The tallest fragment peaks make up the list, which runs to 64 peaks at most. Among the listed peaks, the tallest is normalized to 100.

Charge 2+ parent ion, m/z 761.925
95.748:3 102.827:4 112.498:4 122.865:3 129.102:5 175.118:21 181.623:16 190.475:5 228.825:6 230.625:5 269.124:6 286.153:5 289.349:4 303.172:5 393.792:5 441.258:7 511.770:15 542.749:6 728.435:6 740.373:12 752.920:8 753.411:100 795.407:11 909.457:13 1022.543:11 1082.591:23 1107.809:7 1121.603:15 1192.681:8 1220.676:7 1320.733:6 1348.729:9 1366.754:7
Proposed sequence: RGNLPGAENLVVQR, 0.99
Modifications: none; Formula: C64H111N23O20; Calculated monoisotopic mass: 1521.8376 Da; Bond coverage: 8 of 13; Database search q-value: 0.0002; Precursor neutral mass: 1521.835 Da; Order not fixed by the main ion series: G2-L4, P5-E8
Fragment assignments:
175.118  y1
286.153  y2-NH3
303.172  y2
441.258  b4
511.770  b10^2
728.435  y6
752.920  precursor-H2O^2
753.411  precursor-NH3^2
795.407  b8
909.457  b9
1022.543  b10
1082.591  y10
1121.603  b11
1192.681  a12
1220.676  b12
1320.733  a13
1348.729  b13
1366.754  y13

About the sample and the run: Organism of origin: Arabidopsis thaliana. The sample: genotype: DCS1 overexpression (YFP tag); treatment: immunoprecipitation bait DCS1 (YFP tag). Cleavage enzyme: trypsin. The measurements used Orbitrap Fusion as the mass spectrometer and HCD for fragmentation.